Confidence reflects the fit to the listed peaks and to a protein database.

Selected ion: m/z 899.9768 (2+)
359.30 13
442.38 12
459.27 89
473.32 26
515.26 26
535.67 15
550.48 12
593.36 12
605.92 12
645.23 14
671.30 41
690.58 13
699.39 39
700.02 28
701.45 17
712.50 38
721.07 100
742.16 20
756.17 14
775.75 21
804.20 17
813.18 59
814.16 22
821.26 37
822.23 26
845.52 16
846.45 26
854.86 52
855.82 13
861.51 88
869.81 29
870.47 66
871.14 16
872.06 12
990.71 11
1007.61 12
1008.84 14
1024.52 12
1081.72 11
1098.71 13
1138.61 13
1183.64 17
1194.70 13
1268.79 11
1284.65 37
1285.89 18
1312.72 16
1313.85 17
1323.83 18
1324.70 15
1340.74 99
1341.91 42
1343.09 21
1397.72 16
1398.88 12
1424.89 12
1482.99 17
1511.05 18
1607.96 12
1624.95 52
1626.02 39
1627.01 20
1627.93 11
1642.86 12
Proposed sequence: [TMT6plex]-ERFLYC[Carbamidomethyl]IEGINR, secure, 99%
Chemical formula: C77[13C]4H128N21[15N]O22S
Precursor mass error: -0.5 ppm
Share of listed intensity explained: 49%
Measured neutral mass: 1797.939 Da
Peak labels: 359.30 b1, 442.38 y4-17, 459.27 y4, 515.26 b2, 699.39 b9^2, 701.45 y6, 721.07 y11^2, 756.17 b10^2, 813.18 b11^2, 861.51 y7, 1024.52 y8, 1098.71 b6, 1183.64 a7, 1194.70 b7-17, 1284.65 y10, 1312.72 a8, 1340.74 b8, 1341.91 b8 13C, 1397.72 b9, 1398.88 b9 13C, 1624.95 b11, 1626.02 b11 13C

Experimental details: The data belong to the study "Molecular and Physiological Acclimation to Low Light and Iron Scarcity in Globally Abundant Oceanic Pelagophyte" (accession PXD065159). Sample species: Pelagomonas calceolata. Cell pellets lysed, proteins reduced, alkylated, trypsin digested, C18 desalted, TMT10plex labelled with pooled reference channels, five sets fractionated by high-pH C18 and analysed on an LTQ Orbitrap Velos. Protease used: trypsin. Acquisition details: instrument LTQ Orbitrap Velos, fragmentation CID. Expect fragment mass errors of up to 0.5 m/z.